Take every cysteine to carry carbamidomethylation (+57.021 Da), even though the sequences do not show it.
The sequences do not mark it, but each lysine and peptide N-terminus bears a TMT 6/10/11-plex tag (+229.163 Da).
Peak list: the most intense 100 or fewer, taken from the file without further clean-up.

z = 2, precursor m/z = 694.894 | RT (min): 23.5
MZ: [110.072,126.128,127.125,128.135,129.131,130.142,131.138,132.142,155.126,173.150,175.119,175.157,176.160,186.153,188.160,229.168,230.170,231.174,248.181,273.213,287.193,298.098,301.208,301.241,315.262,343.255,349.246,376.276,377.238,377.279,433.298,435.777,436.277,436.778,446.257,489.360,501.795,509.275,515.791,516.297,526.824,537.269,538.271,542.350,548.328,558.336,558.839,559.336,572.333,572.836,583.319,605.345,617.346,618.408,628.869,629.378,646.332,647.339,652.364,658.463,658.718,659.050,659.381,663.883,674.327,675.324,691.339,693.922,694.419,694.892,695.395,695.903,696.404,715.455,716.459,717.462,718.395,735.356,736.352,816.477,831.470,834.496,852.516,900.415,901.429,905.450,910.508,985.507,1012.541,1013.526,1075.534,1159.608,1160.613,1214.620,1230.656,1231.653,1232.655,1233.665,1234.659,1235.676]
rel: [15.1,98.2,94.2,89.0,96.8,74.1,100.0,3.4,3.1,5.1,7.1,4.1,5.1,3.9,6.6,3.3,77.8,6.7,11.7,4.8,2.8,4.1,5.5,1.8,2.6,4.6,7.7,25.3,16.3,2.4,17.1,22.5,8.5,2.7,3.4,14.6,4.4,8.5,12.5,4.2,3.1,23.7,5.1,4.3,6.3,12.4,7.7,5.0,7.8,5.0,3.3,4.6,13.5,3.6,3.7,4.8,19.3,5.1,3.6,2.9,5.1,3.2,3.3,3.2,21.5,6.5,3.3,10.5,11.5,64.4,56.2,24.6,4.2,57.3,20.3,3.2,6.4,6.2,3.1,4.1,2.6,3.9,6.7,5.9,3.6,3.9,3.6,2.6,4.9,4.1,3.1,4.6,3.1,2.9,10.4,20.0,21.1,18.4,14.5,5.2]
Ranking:
1. FCHPELK (confidence 0.99)
Modifications: only the fixed ones; Calculated mass: 1387.7688 Da; Intensity explained: 71%; Cleavages seen: 6 of 6; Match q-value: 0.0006; Protein: Collagen alpha-1(III) chain (COL3A1, P02461); Residues: 1267-1273; Order not fixed by the main ion series: none
Matched peaks:
110.072 → imm(H)
126.128 → reporter
127.125 → reporter
128.135 → reporter
129.131 → reporter
130.142 → reporter
131.138 → reporter
132.142 → reporter M+1
230.170 → cleaved tag
231.174 → cleaved tag M+1
349.246 → a1
376.276 → y1
377.238 → b1
377.279 → y1 M+1
489.360 → y2
509.275 → a2
537.269 → b2
538.271 → b2 M+1
618.408 → y3
646.332 → a3
647.339 → a3 M+1
674.327 → b3
694.892 → precursor++
695.395 → precursor++ M+1
695.903 → precursor++ M+2
696.404 → precursor++ M+3
715.455 → y4
716.459 → y4 M+1
717.462 → y4 M+2
834.496 → y5-H2O
852.516 → y5
900.415 → b5
1012.541 → y6

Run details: The analysed material came from Homo sapiens. Conditions of this sample: run type: fraction series; material: synovial tissue; mixed groups: rheumatoid arthritis pools and osteoarthritis pools; extract: high pH reversed-phase peptide fraction. Proteolytic enzyme: trypsin. Recorded with HCD fragmentation (instrument: Q Exactive).